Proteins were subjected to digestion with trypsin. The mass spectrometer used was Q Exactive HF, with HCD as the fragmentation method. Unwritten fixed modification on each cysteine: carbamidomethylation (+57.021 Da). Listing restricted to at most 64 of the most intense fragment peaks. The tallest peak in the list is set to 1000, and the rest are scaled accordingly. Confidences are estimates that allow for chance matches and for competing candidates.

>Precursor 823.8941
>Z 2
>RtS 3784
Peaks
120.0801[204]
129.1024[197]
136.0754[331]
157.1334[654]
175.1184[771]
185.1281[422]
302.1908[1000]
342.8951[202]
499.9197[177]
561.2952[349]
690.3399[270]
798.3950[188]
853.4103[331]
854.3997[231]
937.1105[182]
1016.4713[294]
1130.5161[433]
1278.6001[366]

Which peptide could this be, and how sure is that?
ALGQFNYYEGTIDR (0.99)

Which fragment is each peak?
  120.0801 F immonium
  136.0754 Y immonium
  157.1334 a2
  175.1184 y1
  185.1281 b2
  561.2952 y5
  690.3399 y6
  853.4103 y7
  1016.4713 y8
  1130.5161 y9